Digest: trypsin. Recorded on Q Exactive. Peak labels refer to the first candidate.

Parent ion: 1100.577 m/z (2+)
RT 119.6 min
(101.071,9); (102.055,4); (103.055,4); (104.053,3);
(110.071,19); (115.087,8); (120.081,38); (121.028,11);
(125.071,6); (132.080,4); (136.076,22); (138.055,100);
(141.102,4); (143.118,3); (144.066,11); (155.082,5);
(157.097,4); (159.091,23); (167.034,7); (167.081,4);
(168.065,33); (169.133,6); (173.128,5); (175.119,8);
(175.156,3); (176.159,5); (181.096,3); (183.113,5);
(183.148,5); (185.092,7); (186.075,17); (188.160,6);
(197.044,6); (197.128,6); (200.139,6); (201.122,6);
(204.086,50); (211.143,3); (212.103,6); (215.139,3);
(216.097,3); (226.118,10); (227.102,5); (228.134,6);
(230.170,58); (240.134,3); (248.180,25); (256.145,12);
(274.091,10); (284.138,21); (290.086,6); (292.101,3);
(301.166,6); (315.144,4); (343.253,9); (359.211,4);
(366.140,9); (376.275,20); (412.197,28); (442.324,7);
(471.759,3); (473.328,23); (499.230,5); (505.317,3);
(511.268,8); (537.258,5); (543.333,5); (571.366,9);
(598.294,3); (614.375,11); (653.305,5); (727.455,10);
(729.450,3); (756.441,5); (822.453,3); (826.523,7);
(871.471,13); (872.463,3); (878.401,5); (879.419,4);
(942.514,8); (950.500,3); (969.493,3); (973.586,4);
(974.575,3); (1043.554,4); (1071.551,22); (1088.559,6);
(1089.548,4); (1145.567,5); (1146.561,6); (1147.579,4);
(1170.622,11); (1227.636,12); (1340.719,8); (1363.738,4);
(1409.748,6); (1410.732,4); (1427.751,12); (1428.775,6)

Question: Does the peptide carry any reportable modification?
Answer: Yes - a TMT 6/10/11-plex tag on the N-terminus.

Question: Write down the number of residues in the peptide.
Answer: The peptide has 18 residues.

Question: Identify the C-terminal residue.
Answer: L/I, leucine or isoleucine.

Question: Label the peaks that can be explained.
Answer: 343.253 b1 +[TMT6plex]-I, 442.324 b2 +V, 571.366 b3 +E, 756.441 b5 +GQ, 871.471 b6 +D, 942.514 b7 +A, 1071.551 b8 +E, 1170.622 b9 +V, 1227.636 b10 +G, 1340.719 b11 +L, 1427.751 b12 +S, 1409.748 b12-H2O, 1410.732 b12-NH3, 1043.554 a8, 101.071 Imm-Q, 102.055 Imm-E, 104.053 Imm-M, 159.091 Imm-W, 230.170 cleaved tag

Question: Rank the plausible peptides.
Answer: [TMT6plex]-IVEGQDAEVGLSPWQVML, probability 0.99

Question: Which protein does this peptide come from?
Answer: Prothrombin (F2, P00735), residues 367 to 384.

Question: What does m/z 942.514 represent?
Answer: The ion b7 gives the peak at m/z 942.514; it corresponds to the first 7 residues (IVEGQDA), charge 1+.

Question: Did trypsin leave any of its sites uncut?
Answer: No missed sites.